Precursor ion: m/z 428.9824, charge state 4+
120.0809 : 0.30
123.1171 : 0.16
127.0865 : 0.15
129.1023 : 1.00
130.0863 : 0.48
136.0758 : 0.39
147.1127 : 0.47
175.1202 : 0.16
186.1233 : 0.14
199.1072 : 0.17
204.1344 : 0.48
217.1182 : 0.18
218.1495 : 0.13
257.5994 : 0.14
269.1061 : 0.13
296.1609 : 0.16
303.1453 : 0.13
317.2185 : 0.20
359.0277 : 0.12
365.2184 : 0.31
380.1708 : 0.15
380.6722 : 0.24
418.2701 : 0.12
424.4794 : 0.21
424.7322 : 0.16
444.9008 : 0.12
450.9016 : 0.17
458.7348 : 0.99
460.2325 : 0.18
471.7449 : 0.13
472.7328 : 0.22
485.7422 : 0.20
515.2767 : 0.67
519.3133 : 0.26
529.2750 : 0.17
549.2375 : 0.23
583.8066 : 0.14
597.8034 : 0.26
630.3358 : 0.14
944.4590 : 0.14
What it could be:
  YRNDKN[-17.0265]GIIHTTIGK	more likely than not, 65%
  YRN[-17.0265]DKNGIIHTTIGK	less likely, 5%
The peaks do not settle the modification site.
Measured neutral mass: 1711.900 Da
Peak assignments for the leading candidate:
129.1023,y1-H2O
130.0863,y1-NH3
136.0758,immonium Y
147.1127,y1
186.1233,y2-H2O
204.1344,y2
303.1453,b2-NH3
317.2185,y3
418.2701,y4
424.4794,precursor-H2O++++
424.7322,precursor-H2O++++ isotope
472.7328,b8++
519.3133,y5
529.2750,b9++
549.2375,b4
597.8034,b10++
944.4590,b8

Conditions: Digestion: trypsin. Which instrument and fragmentation? Q Exactive HF and HCD.